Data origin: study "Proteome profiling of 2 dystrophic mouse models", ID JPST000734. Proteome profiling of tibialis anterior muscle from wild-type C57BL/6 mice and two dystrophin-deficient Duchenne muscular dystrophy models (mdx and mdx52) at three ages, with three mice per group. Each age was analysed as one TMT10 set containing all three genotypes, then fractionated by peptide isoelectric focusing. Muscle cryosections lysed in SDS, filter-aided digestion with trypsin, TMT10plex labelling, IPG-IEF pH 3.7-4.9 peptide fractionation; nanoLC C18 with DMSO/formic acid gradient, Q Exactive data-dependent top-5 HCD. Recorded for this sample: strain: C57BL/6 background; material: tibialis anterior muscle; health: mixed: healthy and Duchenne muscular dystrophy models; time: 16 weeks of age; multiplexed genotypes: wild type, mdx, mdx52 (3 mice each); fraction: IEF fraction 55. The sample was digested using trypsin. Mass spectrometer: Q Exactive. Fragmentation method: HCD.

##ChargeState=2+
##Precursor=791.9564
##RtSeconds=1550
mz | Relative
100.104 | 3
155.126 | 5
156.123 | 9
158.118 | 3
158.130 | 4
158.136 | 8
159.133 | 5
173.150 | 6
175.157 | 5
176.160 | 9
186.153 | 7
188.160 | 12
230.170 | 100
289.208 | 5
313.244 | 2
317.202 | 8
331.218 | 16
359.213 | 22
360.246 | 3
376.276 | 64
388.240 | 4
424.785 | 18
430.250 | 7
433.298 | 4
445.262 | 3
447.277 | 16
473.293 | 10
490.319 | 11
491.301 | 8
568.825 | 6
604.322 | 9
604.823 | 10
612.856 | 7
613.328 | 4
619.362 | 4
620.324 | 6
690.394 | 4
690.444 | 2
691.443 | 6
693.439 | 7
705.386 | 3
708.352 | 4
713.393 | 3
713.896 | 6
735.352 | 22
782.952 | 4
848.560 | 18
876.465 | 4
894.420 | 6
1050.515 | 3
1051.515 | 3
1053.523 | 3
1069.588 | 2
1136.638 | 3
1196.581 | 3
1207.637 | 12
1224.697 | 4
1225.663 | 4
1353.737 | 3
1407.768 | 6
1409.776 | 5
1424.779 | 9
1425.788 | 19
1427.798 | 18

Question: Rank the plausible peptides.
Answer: [TMT6plex]-EAW[Trp->Kynurenin]DK[TMT6plex]DK[TMT6plex] (probable)

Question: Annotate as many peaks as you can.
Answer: 230.170: cleaved tag, 331.218: a1, 359.213: b1, 376.276: y1, 430.250: b2, 473.293: y2-H2O, 491.301: y2, 568.825: y5-NH3++, 604.322: b6++, 604.823: b6++ 13C, 612.856: y6++, 620.324: b3, 735.352: b4, 782.952: p-H2O++, 848.560: y3, 1136.638: y5-NH3, 1207.637: b6, 1224.697: y6

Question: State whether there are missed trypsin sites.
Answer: Missed cleavages: 1; C-terminal to K5.

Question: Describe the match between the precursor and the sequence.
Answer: By calculation the m/z is 791.9558, which means an error of +0.7 ppm.

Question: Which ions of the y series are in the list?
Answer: y1, y2, y3 and y6.